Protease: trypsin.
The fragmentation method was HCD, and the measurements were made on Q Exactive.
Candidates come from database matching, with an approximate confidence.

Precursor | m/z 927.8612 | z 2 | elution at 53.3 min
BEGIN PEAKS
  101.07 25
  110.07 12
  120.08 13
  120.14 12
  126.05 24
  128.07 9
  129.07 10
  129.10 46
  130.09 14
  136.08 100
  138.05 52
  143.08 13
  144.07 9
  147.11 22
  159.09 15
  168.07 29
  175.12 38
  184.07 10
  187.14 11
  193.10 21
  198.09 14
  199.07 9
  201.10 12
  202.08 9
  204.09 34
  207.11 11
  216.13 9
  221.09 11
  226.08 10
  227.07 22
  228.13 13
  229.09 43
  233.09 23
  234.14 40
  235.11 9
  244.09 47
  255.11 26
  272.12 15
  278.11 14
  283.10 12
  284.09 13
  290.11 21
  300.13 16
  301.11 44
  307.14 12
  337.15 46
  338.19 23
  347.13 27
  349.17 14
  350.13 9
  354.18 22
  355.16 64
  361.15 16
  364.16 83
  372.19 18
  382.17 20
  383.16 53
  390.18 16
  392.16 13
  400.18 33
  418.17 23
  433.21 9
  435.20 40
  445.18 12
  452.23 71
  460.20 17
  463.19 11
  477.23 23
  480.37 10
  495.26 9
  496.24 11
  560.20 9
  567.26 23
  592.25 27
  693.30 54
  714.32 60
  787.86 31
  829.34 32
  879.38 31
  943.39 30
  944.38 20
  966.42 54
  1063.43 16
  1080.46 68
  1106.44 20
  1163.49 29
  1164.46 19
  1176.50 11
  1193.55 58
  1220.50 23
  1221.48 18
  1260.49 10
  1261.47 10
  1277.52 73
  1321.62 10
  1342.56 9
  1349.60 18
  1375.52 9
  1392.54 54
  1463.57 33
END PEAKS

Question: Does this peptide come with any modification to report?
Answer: No, nothing to report.

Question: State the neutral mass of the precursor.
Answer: Take the m/z, subtract 1.00728, multiply what remains by 2, and you get 1853.708 Da.

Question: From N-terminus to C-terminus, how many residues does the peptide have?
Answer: 18 amino acid residues.

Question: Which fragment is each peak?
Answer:
175.12 y1 +R
338.19 y2 +Y
452.23 y3 +N
567.26 y4 +D
714.32 y5 +F
829.34 y6 +D
943.39 y7 +N
1106.44 y8 +Y
1220.50 y10 +GG
1277.52 y11 +G
1392.54 y12 +D
1463.57 y13 +A
229.09 b4
392.16 b5 +Y
463.19 b6 +A
435.20 y3-17
1260.49 y11-17
1375.52 y12-17
445.18 b6-18
560.20 b7-18
201.10 a4
364.16 a5
244.09 int(ADG)
278.11 int(GGY)
301.11 int(ADGG)
350.13 int(YAD)
120.08 imm. F
136.08 imm. Y

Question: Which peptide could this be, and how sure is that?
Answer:
1) GGGGYADGGGYNDFDNYR 0.90

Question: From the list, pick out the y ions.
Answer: y1, y2, y3, y4, y5, y6, y7, y8, y10, y11, y12 and y13.